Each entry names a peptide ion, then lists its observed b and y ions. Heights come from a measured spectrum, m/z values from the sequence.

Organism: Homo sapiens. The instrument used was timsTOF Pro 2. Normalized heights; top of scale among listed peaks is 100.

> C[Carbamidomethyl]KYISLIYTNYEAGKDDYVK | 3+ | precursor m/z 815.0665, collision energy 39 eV
289.133 41 b2
409.245 34 y3
452.196 56 b3
512.751 55 y9^2+
524.271 62 y4
565.280 34 b4
594.283 50 y10^2+
639.298 66 y5
651.304 53 y11^2+
652.312 25 b5
701.828 54 y12^2+
765.396 32 b6
767.393 56 y6
783.360 71 y13^2+
810.392 55 b13^2+
824.415 41 y7
838.903 36 b14^2+
839.902 47 y14^2+
878.480 27 b7
895.452 34 y8
896.444 36 y15^2+
939.960 61 y16^2+
996.502 100 y17^2+
1017.977 71 b17^2+
1024.495 26 y9
1041.544 39 b8
1078.033 77 y18^2+
1099.509 61 b18^2+
1142.591 45 b9
1187.558 29 y10
1256.634 34 b10
1301.601 34 y11
1402.649 48 y12
1565.712 49 y13

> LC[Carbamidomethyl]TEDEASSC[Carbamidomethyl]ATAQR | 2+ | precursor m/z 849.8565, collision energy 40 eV
374.215 46 y3
375.170 100 b3
475.262 7 y4
504.212 31 b4
546.299 40 y5
619.239 38 b5
706.330 35 y6
793.362 30 y7
819.319 54 b7
880.394 5 y8
951.431 45 y9
1080.474 32 y10
1195.501 35 y11
1324.543 24 y12
1425.591 11 y13

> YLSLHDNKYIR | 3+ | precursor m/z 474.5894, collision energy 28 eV
451.266 39 y3
473.249 55 y7^2+
486.251 41 b8^2+
529.791 100 y8^2+
573.307 42 y9^2+
579.361 32 y4
629.849 72 y10^2+
693.404 49 y5
729.357 15 b6
808.431 83 y6
945.490 33 y7
971.495 25 b8
1058.574 18 y8

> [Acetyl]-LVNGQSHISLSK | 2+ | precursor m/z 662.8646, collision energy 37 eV
234.145 91 y2
347.229 68 y3
426.235 85 b4
434.261 100 y4
891.468 87 b8
978.500 65 b9
1091.584 96 b10
1178.616 59 b11